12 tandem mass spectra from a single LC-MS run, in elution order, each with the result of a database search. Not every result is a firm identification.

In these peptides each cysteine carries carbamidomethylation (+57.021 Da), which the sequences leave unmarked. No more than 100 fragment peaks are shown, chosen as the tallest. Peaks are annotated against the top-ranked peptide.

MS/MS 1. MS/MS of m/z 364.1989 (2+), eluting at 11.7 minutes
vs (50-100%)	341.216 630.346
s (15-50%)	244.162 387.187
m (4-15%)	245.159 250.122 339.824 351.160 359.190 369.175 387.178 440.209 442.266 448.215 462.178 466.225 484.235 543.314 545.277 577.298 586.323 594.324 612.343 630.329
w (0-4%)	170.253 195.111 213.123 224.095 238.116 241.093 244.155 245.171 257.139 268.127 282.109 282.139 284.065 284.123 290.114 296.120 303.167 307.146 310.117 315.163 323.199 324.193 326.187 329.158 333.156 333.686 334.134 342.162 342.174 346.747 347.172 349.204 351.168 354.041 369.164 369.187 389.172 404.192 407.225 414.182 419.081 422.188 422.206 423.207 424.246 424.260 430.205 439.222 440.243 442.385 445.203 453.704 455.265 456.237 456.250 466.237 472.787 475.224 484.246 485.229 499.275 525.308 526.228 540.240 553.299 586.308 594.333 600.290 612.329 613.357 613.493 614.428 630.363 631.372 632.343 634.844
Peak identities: -
Ranking: unidentified

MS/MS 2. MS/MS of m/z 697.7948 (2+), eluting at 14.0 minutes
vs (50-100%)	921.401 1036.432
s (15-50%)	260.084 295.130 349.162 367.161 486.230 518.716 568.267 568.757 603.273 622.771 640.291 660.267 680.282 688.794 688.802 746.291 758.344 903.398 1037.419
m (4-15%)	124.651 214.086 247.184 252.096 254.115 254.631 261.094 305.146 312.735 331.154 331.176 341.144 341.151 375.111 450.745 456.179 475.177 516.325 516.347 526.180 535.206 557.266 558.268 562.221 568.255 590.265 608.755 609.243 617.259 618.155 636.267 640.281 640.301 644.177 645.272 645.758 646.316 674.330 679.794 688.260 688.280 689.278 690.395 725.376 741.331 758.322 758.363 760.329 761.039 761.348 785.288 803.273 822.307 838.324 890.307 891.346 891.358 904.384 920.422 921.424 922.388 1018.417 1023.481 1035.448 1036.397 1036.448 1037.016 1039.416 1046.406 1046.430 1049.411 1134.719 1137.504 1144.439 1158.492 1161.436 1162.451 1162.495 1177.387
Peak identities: -
Ranking: not identified

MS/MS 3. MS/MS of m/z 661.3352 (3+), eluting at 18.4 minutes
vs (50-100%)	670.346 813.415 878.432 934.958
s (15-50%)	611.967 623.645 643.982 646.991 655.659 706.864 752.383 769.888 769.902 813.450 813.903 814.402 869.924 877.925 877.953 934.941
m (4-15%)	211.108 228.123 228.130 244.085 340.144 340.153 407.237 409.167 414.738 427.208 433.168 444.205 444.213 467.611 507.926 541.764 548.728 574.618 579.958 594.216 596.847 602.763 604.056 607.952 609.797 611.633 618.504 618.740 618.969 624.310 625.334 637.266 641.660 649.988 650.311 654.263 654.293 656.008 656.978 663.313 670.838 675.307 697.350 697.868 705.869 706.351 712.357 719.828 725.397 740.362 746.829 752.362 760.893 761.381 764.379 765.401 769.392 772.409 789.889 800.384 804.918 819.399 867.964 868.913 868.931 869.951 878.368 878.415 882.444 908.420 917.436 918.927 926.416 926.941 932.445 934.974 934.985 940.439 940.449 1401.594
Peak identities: -
Ranking: not identified

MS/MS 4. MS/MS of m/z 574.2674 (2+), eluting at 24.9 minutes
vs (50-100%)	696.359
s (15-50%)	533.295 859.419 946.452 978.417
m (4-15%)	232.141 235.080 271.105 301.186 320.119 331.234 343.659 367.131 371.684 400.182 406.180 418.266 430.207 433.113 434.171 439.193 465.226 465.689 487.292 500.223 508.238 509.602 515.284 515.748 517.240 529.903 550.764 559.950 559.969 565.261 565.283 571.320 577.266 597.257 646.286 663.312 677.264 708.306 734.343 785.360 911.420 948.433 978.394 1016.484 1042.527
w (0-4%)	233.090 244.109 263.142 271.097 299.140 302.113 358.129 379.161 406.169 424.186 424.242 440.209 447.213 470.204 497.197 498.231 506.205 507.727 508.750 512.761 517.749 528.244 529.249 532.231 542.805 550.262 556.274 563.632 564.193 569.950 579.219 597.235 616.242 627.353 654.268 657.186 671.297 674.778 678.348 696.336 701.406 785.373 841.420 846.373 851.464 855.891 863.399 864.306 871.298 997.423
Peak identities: -
Ranking: no peptide assigned

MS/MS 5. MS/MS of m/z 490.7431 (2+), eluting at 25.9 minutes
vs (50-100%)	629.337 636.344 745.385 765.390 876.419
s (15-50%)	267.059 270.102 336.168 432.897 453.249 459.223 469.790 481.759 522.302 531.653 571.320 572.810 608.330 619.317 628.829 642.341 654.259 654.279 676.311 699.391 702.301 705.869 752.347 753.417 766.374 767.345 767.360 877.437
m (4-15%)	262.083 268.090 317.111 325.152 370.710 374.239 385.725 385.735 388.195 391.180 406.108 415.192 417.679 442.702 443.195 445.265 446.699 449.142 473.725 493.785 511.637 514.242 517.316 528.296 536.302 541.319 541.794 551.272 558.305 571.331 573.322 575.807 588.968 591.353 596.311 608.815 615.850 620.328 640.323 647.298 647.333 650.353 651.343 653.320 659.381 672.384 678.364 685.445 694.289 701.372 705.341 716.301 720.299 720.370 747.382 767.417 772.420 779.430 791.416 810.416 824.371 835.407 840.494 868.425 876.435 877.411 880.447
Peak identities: 522.302 is y4, 619.317 is y5-NH3, 636.344 is y5, 702.301 is b6-NH3, 747.382 is y6-H2O, 765.390 is y6
Ranking: {"NTENFISR": "65%"}

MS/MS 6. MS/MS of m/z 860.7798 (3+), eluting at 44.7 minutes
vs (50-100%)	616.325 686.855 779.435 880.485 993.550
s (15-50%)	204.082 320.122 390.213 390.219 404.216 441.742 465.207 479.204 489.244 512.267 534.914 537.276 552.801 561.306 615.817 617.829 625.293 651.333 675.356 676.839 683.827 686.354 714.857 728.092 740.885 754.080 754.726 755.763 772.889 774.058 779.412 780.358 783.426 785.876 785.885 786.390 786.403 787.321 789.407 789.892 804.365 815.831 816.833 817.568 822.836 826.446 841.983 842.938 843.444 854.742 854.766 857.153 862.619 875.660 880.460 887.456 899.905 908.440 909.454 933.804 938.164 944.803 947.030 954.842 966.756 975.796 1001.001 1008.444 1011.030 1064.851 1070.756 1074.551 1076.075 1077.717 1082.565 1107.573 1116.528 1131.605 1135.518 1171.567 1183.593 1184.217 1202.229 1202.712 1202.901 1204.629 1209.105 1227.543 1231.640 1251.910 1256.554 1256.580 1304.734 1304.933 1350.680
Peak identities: -
Ranking: no confident match

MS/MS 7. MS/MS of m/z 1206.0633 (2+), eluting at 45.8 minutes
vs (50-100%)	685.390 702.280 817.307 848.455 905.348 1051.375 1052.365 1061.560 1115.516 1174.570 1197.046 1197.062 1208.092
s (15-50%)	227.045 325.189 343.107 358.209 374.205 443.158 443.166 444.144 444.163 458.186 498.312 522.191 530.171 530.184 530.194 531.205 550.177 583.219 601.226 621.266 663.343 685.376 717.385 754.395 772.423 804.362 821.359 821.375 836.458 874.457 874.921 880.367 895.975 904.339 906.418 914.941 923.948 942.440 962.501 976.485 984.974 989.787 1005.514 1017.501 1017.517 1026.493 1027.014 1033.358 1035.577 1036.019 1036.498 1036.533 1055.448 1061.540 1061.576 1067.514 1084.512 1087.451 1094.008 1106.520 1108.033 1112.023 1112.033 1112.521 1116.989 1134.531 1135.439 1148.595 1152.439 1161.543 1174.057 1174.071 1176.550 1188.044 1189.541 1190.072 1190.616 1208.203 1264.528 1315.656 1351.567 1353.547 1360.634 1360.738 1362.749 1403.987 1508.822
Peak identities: -
Ranking: unknown

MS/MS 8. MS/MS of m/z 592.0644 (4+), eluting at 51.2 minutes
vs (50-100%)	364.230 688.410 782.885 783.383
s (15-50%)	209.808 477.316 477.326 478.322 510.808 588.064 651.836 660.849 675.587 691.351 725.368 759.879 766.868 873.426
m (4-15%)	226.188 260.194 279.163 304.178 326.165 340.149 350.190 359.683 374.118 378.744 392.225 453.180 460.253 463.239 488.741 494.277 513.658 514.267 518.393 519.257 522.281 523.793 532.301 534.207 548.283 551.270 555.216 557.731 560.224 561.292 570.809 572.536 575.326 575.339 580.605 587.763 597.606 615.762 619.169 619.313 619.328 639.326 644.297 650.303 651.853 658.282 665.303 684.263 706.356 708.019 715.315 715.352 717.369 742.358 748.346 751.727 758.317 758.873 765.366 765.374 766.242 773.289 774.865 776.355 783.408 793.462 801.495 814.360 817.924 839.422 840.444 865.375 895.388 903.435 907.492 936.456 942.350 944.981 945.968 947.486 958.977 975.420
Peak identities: -
Ranking: no peptide assigned

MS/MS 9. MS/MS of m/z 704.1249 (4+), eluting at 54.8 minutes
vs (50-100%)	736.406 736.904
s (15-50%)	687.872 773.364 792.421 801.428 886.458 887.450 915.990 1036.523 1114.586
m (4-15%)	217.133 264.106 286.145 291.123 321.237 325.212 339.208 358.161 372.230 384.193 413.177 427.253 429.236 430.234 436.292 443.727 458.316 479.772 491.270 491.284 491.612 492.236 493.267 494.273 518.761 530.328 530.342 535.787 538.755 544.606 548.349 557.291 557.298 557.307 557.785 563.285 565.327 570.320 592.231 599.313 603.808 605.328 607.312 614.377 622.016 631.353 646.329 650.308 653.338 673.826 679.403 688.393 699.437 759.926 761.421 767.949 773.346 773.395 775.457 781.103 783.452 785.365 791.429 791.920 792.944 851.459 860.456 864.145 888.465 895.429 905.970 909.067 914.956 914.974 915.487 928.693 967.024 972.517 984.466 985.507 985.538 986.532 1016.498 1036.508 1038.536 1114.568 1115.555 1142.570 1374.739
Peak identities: 358.161 is int(EVE), 436.292 is int(PPKI), 443.727 is b8^2, 491.270 is y13^3, 493.267 is b9^2, 518.761 is y9^2, 530.328 is y5, 557.785 is b10^2, 607.312 is b11^2, 687.872 is y12^2, 736.406 is y13^2, 736.904 is y13^2 M+1, 773.364 is b7, 791.920 is y14-H2O^2, 792.421 is y7, 886.458 is b8, 905.970 is y16-H2O^2, 914.974 is y16^2, 972.517 is y9-CH4SO, 985.507 is b9, 1036.508 is y9, 1114.568 is b10, 1142.570 is b20^2, 1374.739 is y12
Ranking: {"SEGKIEEIVEVEPPKIPM(ox)DFAQALK": "90%"}
Elemental formula: C126H205N29O41S

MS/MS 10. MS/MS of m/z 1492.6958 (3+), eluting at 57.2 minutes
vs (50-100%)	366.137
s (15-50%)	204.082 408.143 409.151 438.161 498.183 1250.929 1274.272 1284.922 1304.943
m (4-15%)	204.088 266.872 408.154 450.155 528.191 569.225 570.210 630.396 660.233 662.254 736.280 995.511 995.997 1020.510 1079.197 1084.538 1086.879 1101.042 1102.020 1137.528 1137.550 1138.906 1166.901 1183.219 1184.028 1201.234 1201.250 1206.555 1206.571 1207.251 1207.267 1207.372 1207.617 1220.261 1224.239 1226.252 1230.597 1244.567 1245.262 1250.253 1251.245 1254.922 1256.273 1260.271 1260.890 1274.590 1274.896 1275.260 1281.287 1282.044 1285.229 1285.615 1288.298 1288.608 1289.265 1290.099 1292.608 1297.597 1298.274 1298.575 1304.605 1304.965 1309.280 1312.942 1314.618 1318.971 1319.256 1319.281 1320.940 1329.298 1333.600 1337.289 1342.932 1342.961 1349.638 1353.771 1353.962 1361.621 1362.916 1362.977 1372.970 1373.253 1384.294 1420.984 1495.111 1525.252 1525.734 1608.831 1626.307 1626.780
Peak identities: -
Ranking: no reliable match

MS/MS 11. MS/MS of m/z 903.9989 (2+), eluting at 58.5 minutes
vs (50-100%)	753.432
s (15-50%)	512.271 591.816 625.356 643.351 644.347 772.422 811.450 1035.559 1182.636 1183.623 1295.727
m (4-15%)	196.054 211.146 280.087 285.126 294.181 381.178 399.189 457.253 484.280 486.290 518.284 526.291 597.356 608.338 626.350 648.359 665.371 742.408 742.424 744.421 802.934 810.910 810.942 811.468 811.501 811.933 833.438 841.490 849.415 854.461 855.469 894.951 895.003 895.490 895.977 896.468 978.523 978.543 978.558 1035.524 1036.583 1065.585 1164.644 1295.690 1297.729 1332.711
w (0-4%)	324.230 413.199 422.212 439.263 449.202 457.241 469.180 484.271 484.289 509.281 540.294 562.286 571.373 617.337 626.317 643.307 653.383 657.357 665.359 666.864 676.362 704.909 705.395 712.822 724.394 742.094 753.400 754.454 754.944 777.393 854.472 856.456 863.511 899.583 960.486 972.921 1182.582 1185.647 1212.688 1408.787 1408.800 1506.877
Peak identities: 211.146 is int(PI), 294.181 is y2, 324.230 is int(PII), 381.178 is b4-H2O, 399.189 is b4, 457.241 is y3, 484.280 is a5, 509.281 is y9-H2O^2, 512.271 is b5, 518.284 is y9^2, 591.816 is y10^2, 617.337 is b12-H2O^2, 625.356 is b6, 626.317 is y5-NH3, 626.350 is b12^2, 643.351 is y5, 648.359 is y11^2, 666.864 is b13-H2O^2, 704.909 is y12^2, 724.394 is y6-H2O, 742.408 is y6, 744.421 is y13-H2O^2, 753.432 is y13^2, 772.422 is b7, 810.942 is y14^2, 811.450 is b8-H2O, 841.490 is y7, 854.461 is y15^2, 895.003 is precursor-H2O^2, 895.490 is precursor-NH3^2, 978.543 is y8, 1035.559 is y9, 1065.585 is b10, 1164.644 is b11, 1182.636 is y10, 1295.727 is y11, 1332.711 is b13-H2O, 1408.800 is y12
Ranking: {"VSDPIIFGHVVSVYFK": "99%"}
Elemental formula: C88H131N19O22

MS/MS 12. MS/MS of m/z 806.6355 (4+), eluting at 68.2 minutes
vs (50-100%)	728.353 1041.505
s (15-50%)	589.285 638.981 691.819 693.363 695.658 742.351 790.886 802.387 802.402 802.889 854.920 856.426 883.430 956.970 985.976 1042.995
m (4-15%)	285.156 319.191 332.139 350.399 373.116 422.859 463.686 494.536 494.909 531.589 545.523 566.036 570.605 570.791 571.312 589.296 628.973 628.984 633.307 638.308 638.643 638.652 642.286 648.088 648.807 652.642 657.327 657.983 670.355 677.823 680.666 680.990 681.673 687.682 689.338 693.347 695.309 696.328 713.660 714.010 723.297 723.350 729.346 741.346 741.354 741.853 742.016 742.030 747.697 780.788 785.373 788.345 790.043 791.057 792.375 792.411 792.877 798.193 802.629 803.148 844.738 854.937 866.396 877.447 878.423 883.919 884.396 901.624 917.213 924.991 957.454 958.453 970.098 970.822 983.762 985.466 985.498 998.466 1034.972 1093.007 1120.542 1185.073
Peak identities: 285.156 is int(VQG), 570.791 is y10^2, 589.285 is b15^3, 638.308 is b16^3, 638.643 is b16^3 M+1, 642.286 is b10^2, 657.327 is b17^3, 691.819 is b11^2, 693.363 is y6, 728.353 is b19^3, 741.354 is b12^2, 790.043 is b21^3, 790.886 is b13^2, 802.387 is precursor-NH3^4, 854.920 is b14^2, 856.426 is y7, 883.430 is b15^2, 956.970 is b16^2, 985.466 is b17^2, 985.976 is b17^2 M+1, 1041.505 is y9, 1120.542 is b20^2
Ranking: {"RHNMKPEECTVVVQGFGNVGQYTCLTAK": "90%"}
Elemental formula: C137H219N41O43S3

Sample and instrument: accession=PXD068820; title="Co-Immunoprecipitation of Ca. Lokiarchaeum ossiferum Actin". This sample is of Candidatus Lokiarchaeum ossiferum origin. The sample: material: formaldehyde-crosslinked cell lysate; treatment: IgG beads (control); extract: immunoprecipitation, on-bead digest. Peptides were generated by digestion with trypsin. Instrument for these spectra: timsTOF HT.